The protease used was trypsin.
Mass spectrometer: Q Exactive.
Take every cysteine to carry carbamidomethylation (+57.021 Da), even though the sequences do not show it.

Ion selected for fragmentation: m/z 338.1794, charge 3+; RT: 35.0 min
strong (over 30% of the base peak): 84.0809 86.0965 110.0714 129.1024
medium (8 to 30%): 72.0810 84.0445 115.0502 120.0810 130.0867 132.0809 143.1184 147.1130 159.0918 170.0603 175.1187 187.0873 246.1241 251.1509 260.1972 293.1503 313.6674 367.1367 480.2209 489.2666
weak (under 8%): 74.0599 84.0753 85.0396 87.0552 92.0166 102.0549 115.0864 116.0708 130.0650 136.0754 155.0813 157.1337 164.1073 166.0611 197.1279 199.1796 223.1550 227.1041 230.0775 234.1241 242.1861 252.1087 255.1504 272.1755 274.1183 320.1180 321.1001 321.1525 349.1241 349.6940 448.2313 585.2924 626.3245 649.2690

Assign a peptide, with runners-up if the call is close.
- SWLHNDLK [very strong]

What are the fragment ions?
y1++	74.0599
imm. K-NH3	84.0809
imm. L/I	86.0965
imm. N	87.0552
imm. H	110.0714
y1-H2O+	129.1024
y1-NH3+	130.0867
y1+	147.1130
imm. W	159.0918
int LH-CO	223.1550
int ND	230.0775
y2-H2O+	242.1861
a2+	246.1241
int LH	251.1509
int HN	252.1087
y2+	260.1972
b2+	274.1183
y5++	313.6674
int HND	367.1367
int LHND	480.2209
y4+	489.2666
y5+	626.3245

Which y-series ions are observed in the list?
y1, y2, y4 and y5.

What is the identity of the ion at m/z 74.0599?
The identity of the m/z 74.0599 peak is y1++: the last residue (K), charge 2+.

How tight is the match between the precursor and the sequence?
Theory gives m/z 338.1785; the error is then +2.6 ppm.